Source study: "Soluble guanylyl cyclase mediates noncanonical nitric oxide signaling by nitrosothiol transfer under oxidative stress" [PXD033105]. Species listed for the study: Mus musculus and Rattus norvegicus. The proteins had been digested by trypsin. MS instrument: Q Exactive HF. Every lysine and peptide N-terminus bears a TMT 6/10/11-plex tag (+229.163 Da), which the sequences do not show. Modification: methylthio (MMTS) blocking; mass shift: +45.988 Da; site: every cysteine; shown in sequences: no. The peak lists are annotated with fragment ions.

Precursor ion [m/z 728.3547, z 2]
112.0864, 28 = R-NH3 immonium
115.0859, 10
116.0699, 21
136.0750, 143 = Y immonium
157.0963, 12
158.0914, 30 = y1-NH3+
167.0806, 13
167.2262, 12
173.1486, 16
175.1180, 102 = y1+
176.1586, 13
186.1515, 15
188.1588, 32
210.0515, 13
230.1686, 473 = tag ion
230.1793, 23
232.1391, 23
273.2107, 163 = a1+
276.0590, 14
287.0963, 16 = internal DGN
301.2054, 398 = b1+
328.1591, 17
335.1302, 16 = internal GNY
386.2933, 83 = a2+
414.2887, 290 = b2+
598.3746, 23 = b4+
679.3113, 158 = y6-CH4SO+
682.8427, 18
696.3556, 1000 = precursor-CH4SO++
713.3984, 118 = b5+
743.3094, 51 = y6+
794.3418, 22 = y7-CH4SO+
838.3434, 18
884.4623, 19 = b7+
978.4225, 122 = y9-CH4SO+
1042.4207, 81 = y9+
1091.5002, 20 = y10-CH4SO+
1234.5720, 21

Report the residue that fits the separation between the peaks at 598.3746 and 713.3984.
The gap comes to 115.0238. The residue that fits is aspartate (D), residue mass 115.0269.

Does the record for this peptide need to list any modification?
Yes, this peptide carries oxidation on M10.

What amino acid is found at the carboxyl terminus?
Arginine [R].

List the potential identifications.
AIPSDGNYSM[Oxidation]R
Confidence: 99%

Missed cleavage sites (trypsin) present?
Missed sites: 0.

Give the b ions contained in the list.
b1, b2, b4, b5 and b7.

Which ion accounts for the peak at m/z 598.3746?
The peak at m/z 598.3746 belongs to b4+, i.e. the first 4 residues (AIPS), charge 1+.

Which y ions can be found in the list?
y1, y6 and y9.